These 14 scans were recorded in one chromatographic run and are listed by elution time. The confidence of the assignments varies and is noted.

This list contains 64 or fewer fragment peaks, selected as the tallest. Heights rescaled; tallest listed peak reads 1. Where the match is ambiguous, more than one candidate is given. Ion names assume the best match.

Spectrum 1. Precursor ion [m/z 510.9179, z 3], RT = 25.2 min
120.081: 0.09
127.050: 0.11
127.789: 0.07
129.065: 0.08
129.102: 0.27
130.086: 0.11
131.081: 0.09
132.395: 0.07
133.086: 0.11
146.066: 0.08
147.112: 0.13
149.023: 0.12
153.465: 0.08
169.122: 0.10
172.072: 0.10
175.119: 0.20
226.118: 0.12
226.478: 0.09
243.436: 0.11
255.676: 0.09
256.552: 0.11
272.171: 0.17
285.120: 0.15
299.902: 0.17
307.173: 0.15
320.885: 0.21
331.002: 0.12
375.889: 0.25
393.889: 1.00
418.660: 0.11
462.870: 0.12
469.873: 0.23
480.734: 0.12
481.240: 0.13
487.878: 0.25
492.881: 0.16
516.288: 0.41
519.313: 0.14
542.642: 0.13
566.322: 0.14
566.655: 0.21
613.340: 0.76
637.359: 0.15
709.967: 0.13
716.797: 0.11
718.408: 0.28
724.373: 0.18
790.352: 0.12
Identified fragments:
- 175.12: y1 +R
- 516.29: y5
- 613.34: y6 +P
- 307.17: y6^2
- 172.07: b2 +GN
- 790.35: b7
- 724.37: y7-NH3
- 120.08: imm. F
Top hit: GNFNKNDQPGGNLR
ID confidence: 90%
Next best: nothing close

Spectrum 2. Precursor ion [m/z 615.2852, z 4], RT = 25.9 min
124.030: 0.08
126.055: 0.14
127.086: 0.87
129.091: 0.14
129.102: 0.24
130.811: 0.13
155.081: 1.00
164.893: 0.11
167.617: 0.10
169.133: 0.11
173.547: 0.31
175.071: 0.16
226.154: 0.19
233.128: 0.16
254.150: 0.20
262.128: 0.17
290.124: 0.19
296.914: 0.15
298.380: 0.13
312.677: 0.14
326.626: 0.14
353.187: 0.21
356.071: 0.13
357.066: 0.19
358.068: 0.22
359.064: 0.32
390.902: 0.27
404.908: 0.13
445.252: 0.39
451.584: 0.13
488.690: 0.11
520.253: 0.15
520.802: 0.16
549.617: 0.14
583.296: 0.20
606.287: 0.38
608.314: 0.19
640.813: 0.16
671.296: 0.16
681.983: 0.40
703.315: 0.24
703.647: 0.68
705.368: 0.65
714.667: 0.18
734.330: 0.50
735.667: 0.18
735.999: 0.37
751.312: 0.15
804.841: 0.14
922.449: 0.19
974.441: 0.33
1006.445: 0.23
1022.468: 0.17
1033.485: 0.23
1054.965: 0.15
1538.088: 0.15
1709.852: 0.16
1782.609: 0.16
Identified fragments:
- 445.25: y5
- 608.31: y6 +Y
- 705.37: y7 +P
- 353.19: y7^2
- 703.32: y19^3
- 735.67: y20^3 +P
- 155.08: b2 +GP
- 254.15: b3 +V
- 1033.49: y11-CH4SO
- 127.09: a2
- 226.15: a3
- 736.00: y20^3+i
Top hit: GPVPPPMHHHHHGM[Oxidation]GMPYGGVGR
ID confidence: 35%
Next best: GPVPPPMHHHHHGMGM[Oxidation]PYGGVGR (35%); GPVPPPM[Oxidation]HHHHHGMGMPYGGVGR (20%)

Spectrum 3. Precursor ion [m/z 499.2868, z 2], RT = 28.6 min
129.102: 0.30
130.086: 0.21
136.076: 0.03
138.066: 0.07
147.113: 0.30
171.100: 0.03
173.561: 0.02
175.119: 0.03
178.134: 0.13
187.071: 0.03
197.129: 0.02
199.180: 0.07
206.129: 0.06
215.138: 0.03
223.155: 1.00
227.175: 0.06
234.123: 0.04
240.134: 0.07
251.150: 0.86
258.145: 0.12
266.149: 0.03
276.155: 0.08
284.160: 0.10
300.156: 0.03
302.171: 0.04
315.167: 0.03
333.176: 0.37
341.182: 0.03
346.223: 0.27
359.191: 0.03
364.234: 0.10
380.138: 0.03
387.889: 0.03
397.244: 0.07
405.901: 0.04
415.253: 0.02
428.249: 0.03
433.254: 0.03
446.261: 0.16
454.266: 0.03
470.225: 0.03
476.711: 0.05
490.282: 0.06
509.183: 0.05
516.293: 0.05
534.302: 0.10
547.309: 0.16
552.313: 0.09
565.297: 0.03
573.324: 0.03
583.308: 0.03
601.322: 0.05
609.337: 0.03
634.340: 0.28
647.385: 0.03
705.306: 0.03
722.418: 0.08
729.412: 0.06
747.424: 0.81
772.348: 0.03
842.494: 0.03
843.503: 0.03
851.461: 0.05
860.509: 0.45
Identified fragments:
- 147.11: y1 +K
- 276.16: y2 +E
- 333.18: y3 +G
- 446.26: y4 +L
- 547.31: y5 +T
- 634.34: y6 +S
- 747.42: y7 +L
- 860.51: y8 +L
- 251.15: b2 +HL
- 364.23: b3 +L
- 552.31: b5 +ST
- 722.42: b7 +LG
- 851.46: b8 +E
- 129.10: y1-H2O
- 130.09: y1-NH3
- 258.15: y2-H2O
- 315.17: y3-H2O
- 428.25: y4-H2O
- 729.41: y7-H2O
- 842.49: y8-H2O
- 346.22: b3-H2O
- 433.25: b4-H2O
- 534.30: b5-H2O
- 647.39: b6-H2O
- 223.16: a2
- 490.28: precursor-H2O^2
- 187.07: internal GE
- 197.13: internal TL-H2O
- 199.18: internal LL-CO
- 215.14: internal TL
- 227.18: internal LL
- 284.16: internal LST-H2O
- 300.16: internal LGE
- 302.17: internal LST
- 359.19: internal STLG
- 415.25: internal LLST
Top hit: HLLSTLGEK
ID confidence: 99%
Next best: nothing close

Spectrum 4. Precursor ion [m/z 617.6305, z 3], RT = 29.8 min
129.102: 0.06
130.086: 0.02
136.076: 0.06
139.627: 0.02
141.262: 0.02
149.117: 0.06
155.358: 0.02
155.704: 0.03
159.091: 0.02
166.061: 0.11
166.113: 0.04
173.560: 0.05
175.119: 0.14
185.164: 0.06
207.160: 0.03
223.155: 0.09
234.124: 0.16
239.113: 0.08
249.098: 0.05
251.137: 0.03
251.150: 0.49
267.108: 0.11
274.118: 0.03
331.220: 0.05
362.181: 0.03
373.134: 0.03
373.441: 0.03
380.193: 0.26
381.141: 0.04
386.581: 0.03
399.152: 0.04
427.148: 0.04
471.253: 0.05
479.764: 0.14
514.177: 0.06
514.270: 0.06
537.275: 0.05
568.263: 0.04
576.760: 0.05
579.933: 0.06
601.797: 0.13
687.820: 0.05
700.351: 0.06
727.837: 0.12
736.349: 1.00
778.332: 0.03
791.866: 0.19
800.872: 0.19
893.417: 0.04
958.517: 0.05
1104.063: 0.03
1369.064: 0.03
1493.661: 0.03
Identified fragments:
- 175.12: y1 +R
- 331.22: y2 +R
- 166.11: y2^2
- 958.52: y7
- 479.76: y7^2
- 537.28: y8^2 +D
- 601.80: y9^2 +E
- 687.82: y11^2 +GD
- 736.35: y12^2 +P
- 800.87: y13^2 +E
- 579.93: y14^3 +H
- 251.15: b2 +LH
- 380.19: b3 +E
- 778.33: b7
- 514.27: y4-NH3
- 700.35: y5-NH3
- 471.25: y7-NH3^2
- 727.84: y12-NH3^2
- 791.87: y13-H2O^2
- 362.18: b3-H2O
- 223.16: a2
- 239.11: internal HE-CO
- 249.10: internal HE-H2O
- 267.11: internal HE
- 373.13: internal EDQ
- 399.15: internal EPGD
- 514.18: internal PGDED
- 159.09: imm. W
Top hit: LHEPGDEDQLWAERR
ID confidence: 99%
Next best: nothing close

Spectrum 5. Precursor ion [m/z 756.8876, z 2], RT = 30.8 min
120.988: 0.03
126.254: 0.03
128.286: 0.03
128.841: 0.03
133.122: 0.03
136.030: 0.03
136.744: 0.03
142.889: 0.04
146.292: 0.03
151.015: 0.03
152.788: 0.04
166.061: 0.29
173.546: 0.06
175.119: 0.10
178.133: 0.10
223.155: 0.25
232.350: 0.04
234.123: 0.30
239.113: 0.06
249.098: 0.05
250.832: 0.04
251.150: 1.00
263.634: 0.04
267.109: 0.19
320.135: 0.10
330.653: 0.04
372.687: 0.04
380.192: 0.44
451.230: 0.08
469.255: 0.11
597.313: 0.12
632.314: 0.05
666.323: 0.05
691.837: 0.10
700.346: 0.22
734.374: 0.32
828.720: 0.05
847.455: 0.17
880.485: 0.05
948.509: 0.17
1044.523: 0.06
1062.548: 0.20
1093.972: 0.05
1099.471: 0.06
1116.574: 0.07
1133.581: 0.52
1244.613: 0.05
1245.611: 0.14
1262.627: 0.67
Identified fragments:
- 175.12: y1 +R
- 469.26: y3 +FF
- 597.31: y4 +Q
- 734.37: y5 +H
- 847.46: y6 +L
- 948.51: y7 +T
- 1062.55: y8 +N
- 1133.58: y9 +A
- 1262.63: y10 +E
- 700.35: y11^2 +H
- 251.15: b2 +LH
- 380.19: b3 +E
- 451.23: b4 +A
- 666.32: b6 +NT
- 1044.52: b9 +LHQ
- 1244.61: y10-H2O
- 1245.61: y10-NH3
- 691.84: y11-NH3^2
- 223.16: a2
- 239.11: internal HE-CO
- 249.10: internal HE-H2O
- 267.11: internal HE
Top hit: LHEANTLHQFFR
ID confidence: 99%
Next best: nothing close

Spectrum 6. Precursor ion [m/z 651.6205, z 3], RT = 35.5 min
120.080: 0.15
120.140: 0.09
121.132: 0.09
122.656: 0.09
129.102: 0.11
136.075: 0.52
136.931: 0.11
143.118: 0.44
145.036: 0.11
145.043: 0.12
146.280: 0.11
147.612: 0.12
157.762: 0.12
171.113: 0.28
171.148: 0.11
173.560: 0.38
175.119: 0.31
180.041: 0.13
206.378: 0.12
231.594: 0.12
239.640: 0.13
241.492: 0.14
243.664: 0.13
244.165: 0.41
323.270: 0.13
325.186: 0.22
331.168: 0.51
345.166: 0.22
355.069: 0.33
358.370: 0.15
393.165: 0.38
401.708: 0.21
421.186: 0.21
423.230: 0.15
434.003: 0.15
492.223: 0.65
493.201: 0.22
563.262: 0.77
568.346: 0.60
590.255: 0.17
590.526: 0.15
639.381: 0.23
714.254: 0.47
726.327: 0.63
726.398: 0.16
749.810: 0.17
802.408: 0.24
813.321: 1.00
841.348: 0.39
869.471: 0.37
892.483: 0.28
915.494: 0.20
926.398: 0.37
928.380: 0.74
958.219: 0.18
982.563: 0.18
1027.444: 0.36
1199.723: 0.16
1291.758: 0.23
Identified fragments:
- 175.12: y1 +R
- 421.19: y3 +MD
- 492.22: y4 +A
- 563.26: y5 +A
- 726.33: y6 +Y
- 841.35: y7 +D
- 928.38: y8 +S
- 1027.44: y9 +V
- 714.25: b6
- 813.32: b7 +V
- 926.40: b8 +I
- 136.08: imm. Y
Top hit: TDMDHNVIVSDYAAMDR
ID confidence: 99%
Next best: nothing close

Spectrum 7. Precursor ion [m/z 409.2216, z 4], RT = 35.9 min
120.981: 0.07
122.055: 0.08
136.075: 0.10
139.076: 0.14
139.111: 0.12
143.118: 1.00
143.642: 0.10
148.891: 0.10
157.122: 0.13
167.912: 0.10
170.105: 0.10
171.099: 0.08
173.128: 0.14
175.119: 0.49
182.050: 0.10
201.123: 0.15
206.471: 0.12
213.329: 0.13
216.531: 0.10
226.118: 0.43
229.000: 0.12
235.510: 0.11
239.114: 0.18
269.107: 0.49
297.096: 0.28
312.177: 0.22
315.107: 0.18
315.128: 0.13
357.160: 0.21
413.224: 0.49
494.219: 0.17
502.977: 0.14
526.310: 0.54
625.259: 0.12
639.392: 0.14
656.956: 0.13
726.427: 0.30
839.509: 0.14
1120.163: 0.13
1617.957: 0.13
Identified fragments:
- 175.12: y1 +R
- 312.18: y2 +H
- 413.22: y3 +T
- 526.31: y4 +L
- 639.39: y5 +I
- 726.43: y6 +S
- 839.51: y7 +L
- 143.12: a2
- 173.13: internal LS-CO
- 201.12: internal LS
- 226.12: internal PQ
- 239.11: internal TH
- 269.11: internal MH
- 357.16: internal PQM
- 494.22: internal MHPQ
Top hit: GLMHPQMLSILTHR
ID confidence: 99%
Next best: nothing close

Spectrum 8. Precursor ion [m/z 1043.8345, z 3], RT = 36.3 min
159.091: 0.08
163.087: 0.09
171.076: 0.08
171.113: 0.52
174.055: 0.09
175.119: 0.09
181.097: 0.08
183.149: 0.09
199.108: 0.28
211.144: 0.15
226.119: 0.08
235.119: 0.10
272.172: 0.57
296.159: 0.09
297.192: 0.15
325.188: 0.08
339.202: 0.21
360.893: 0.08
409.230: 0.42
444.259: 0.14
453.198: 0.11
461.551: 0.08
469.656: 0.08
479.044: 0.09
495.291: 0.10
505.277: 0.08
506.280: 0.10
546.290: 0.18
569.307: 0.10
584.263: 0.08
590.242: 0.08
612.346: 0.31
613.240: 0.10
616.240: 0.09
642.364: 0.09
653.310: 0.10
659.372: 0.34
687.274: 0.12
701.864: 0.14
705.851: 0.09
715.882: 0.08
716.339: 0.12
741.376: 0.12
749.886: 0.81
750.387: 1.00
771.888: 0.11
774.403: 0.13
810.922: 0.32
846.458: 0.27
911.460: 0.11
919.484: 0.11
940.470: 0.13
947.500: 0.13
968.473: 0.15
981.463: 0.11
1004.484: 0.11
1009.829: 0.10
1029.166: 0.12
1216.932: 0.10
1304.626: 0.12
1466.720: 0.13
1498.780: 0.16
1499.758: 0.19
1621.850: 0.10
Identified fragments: no assignments
Top hit: no reliable match

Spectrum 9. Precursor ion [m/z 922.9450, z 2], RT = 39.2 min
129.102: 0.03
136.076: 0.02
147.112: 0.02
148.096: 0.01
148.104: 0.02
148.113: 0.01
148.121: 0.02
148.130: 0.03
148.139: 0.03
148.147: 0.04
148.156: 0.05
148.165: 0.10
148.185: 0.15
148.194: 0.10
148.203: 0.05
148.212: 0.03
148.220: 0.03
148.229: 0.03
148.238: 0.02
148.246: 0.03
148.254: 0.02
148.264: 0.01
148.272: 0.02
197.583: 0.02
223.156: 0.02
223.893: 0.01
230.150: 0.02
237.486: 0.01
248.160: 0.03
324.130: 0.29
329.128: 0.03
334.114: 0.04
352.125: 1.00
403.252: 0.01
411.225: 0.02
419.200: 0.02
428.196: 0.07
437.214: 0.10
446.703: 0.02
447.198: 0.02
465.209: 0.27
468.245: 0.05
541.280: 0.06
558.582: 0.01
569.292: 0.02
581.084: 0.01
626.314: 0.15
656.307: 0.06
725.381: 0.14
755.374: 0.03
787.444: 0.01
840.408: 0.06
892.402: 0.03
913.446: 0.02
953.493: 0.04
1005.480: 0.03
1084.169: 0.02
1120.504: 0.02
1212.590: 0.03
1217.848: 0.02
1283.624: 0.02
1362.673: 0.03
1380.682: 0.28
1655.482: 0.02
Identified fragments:
- 147.11: y1 +K
- 248.16: y2 +T
- 411.23: y3 +Y
- 468.25: y4 +G
- 569.29: y5 +T
- 626.31: y6 +G
- 725.38: y7 +V
- 840.41: y8 +D
- 953.49: y9 +I
- 1212.59: y11 +C[Carbamidomethyl]V
- 1283.62: y12 +A
- 1380.68: y13 +P
- 352.13: b3 +[Acetyl]-GDH
- 465.21: b4 +L
- 892.40: b8
- 446.70: b8^2
- 1005.48: b9 +I
- 1120.50: b10 +D
- 129.10: y1-H2O
- 230.15: y2-H2O
- 1362.67: y13-H2O
- 334.11: b3-H2O
- 447.20: b4-H2O
- 324.13: a3
- 437.21: a4
- 329.13: internal PAC[Carbamidomethyl]
- 428.20: internal PAC[Carbamidomethyl]V
- 541.28: internal PAC[Carbamidomethyl]VI
- 656.31: internal PAC[Carbamidomethyl]VID
- 136.08: imm. Y
Top hit: [Acetyl]-GDHLPAC[Carbamidomethyl]VIDVGTGYTK
ID confidence: 99%
Next best: nothing close

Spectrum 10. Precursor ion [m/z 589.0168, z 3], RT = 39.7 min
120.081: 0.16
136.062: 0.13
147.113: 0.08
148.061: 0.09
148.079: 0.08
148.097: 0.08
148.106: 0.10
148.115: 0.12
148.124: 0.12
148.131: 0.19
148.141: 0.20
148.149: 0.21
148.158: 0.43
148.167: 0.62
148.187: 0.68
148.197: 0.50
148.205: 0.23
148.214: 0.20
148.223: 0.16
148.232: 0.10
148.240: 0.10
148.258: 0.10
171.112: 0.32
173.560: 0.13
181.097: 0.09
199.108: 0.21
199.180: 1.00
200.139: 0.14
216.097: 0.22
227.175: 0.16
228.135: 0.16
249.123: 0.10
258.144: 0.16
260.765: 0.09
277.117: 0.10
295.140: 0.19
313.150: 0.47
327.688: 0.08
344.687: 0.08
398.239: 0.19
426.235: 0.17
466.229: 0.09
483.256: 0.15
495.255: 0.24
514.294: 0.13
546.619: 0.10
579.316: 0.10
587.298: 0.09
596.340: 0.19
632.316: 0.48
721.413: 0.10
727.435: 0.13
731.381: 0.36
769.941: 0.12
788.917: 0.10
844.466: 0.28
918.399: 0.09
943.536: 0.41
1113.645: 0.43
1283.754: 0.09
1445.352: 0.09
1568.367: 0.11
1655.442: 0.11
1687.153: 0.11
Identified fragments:
- 147.11: y1 +K
- 495.26: y4 +GYQ
- 632.32: y5 +H
- 731.38: y6 +V
- 844.47: y7 +L
- 943.54: y8 +V
- 1113.65: y10 +GI
- 721.41: y13^2 +TNL
- 769.94: y14^2 +P
- 227.18: b2 +LI
- 258.14: y2-NH3
- 199.18: a2
- 295.14: internal PTN-H2O
- 313.15: internal PTN
- 398.24: internal NLGI
- 426.24: internal IPTN
- 483.26: internal PTNLG
- 596.34: internal PTNLGI
Top hit: LIPTNLGIVLVHGYQK
ID confidence: 99%
Next best: nothing close

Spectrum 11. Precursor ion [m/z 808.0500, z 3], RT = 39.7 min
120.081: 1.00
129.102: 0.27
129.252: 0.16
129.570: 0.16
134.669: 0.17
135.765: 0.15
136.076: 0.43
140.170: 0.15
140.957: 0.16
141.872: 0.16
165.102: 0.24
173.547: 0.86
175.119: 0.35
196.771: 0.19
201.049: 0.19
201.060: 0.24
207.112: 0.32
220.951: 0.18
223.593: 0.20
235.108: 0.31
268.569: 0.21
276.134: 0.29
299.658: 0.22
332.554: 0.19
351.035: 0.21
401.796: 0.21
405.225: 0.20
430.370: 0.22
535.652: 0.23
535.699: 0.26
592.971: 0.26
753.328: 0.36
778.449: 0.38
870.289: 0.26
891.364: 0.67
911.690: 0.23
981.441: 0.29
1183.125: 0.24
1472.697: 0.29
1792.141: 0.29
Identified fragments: no assignments
Top hit: unknown

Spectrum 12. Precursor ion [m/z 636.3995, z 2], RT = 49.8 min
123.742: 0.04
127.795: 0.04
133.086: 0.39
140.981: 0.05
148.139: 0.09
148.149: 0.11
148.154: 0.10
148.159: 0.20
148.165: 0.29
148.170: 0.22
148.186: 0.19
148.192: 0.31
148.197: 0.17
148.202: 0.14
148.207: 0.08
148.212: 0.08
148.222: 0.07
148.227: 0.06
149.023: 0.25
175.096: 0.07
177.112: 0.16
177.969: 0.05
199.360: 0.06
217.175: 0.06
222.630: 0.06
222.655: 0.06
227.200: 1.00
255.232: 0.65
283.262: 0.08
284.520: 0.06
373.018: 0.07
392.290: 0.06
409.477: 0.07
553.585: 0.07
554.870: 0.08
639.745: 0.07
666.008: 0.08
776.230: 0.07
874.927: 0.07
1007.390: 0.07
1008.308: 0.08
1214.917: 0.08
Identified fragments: no assignments
Top hit: no reliable match

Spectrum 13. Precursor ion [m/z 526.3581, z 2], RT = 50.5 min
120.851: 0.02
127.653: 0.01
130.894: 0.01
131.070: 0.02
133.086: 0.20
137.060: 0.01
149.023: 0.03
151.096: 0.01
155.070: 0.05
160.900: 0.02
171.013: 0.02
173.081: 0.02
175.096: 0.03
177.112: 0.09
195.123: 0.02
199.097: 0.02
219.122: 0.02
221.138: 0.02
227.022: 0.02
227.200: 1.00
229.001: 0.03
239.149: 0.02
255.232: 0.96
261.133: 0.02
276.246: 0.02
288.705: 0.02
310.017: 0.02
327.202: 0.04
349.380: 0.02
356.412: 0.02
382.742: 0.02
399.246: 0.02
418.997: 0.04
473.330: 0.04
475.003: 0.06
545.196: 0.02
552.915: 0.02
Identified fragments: no assignments
Top hit: no peptide assigned

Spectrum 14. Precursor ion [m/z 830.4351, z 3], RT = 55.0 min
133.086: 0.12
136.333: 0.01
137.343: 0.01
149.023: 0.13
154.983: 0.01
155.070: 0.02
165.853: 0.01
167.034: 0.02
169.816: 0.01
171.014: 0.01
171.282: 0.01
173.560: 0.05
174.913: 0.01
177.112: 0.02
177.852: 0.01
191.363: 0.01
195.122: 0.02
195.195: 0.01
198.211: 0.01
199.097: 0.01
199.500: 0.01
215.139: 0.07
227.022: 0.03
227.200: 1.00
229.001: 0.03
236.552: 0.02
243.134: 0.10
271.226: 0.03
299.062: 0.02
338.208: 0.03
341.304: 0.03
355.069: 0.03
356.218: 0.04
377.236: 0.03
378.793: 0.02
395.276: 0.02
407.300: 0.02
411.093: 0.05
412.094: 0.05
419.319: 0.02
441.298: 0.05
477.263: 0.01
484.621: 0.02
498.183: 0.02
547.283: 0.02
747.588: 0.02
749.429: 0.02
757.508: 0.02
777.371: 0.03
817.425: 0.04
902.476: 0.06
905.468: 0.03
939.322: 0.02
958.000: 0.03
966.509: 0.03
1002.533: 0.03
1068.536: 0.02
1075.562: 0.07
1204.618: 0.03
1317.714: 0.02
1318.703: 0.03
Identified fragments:
- 547.28: y5
- 777.37: y7 +TE
- 905.47: y8 +K
- 1204.62: y11 +EGL
- 817.43: y16^2
- 902.48: y18^2 +GL
- 966.51: y19^2 +Q
- 243.13: b2 +EL
- 356.22: b3 +L
- 958.00: y19-NH3^2
- 338.21: b3-H2O
- 215.14: a2
Top hit: ELLMAQGLSASALEGLKTEEGSVR
ID confidence: 90%
Next best: nothing close

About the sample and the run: Proteins were digested with trypsin. MS/MS acquired on Orbitrap Fusion.